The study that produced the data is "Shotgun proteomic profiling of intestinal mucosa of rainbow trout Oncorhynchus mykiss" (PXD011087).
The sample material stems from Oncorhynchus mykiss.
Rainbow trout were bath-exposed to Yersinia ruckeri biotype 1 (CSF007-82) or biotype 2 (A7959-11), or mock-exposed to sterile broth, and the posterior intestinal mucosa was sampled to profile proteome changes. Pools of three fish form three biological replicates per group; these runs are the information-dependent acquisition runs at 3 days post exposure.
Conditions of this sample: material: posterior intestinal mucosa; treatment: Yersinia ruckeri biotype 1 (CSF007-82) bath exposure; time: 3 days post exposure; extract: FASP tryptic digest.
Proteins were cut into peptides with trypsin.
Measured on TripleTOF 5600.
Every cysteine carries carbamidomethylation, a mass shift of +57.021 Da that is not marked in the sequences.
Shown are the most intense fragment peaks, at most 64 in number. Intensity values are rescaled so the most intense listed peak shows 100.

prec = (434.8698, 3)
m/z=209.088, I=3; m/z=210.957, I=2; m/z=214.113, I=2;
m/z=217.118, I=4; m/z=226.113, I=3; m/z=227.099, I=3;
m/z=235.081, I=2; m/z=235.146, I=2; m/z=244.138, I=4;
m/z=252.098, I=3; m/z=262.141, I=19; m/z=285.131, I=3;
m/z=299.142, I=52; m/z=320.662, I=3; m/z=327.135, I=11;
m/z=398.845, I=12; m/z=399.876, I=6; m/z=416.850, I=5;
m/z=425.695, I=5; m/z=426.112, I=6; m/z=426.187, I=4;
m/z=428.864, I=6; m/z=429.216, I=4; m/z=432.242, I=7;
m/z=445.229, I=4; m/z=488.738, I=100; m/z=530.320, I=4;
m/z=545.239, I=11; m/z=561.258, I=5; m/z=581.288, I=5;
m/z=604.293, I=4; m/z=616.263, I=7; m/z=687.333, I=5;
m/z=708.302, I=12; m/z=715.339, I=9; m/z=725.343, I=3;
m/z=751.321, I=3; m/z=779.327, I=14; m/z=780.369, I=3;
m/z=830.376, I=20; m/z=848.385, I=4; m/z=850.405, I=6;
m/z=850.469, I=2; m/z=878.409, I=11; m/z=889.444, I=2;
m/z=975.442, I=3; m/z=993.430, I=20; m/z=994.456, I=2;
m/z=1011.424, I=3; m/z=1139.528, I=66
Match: YYSERGDAVDK
Probability correct: 0.99
Other candidates: none close
Mods: none
Elemental formula: C56H83N15O21
Theoretical neutral mass: 1301.5888 Da
Precursor error: -0.9 ppm
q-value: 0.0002
Observed mass: 1301.588 Da
Residues the ladder does not order: E4-R5, G6-D7, A8-V9, D10-K11
Annotated peaks:
y2	262.141
a2	299.142
b2	327.135
precursor-H2O^3	428.864
y4	432.242
y8^2	445.229
y9^2	488.738
y10-H2O^2	561.258
y6	604.293
y8	889.444
y10	1139.528